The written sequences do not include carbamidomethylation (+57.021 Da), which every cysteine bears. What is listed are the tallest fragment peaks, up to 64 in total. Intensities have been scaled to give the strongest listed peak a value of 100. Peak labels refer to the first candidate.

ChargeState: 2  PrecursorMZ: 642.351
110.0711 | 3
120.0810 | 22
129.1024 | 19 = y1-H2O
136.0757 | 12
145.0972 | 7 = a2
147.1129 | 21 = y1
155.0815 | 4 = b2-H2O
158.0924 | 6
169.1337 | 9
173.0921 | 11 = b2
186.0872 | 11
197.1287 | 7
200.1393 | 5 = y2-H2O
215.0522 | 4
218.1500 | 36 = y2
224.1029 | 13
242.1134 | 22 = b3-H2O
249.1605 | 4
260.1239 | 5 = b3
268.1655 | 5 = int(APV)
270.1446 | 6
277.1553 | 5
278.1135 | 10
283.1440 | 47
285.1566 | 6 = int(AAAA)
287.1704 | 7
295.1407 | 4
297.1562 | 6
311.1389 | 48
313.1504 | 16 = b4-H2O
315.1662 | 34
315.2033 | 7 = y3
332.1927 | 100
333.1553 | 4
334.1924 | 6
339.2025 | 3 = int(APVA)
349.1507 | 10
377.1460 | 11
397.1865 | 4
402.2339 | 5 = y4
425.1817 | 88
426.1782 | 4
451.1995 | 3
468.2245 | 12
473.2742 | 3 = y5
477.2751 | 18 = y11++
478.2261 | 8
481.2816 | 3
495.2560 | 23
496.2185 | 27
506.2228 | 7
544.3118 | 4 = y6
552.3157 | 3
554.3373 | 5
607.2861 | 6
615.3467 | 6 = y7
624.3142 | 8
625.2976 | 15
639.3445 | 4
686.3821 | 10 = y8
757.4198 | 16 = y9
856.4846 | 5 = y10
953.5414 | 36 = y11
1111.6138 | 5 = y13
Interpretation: ATSAPVAAAAASPAK
Estimated confidence: almost certain
PTMs: none | Molecular formula: C55H94N16O19 | Share of listed intensity explained: 31% | Bond coverage: 13 of 14 | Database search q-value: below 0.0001 | From protein: Uncharacterized protein (Esi_0283_0013, D8LK88) | Taxon: Ectocarpus siliculosus | Order taken from the database: A1-T2

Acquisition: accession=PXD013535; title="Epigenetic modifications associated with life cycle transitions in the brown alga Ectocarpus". Species sampled: Ectocarpus siliculosus. Conditions of this sample: strain: Ec32; material: histones from isolated nuclei; extract: acid-extracted histones, SDS-PAGE gel band, protease digest. Digestion was done with trypsin. Fragment spectra were generated by HCD and measured on Q Exactive HF-X.